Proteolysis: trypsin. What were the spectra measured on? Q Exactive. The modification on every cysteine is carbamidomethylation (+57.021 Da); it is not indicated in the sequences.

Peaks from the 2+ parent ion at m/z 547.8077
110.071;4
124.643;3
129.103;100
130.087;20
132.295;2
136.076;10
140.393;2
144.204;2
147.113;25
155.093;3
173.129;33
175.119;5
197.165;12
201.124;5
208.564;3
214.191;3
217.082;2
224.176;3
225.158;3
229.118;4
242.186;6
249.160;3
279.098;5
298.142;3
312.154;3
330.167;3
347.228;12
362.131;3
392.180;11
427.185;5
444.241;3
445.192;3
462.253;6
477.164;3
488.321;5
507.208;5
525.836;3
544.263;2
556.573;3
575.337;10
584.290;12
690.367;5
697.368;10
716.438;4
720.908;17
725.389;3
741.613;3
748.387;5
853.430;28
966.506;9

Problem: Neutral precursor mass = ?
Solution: 1093.601 Da; that is (m/z − 1.00728) times 2.

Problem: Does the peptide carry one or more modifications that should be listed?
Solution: Nope.

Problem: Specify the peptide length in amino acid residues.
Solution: 9 residues long.

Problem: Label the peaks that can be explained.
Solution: y1 at 147.113; y3 at 347.228; y4 at 462.253; y5 at 575.337; y6 at 690.367; y7 at 853.430; y8 at 966.506; b2 at 242.186; b6 at 748.387; y1-H2O at 129.103; y1-NH3 at 130.087; y4-H2O at 444.241; b2-H2O at 224.176; b2-NH3 at 225.158; a2 at 214.191; internal IDT-H2O at 312.154; internal IDT at 330.167; internal LYD at 392.180; internal DIDT at 445.192; internal YDID at 507.208; Imm-Y at 136.076

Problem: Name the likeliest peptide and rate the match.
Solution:
#1 KLYDIDTVK	99%

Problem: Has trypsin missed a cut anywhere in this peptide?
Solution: Missed cleavage count: 1; located after K1.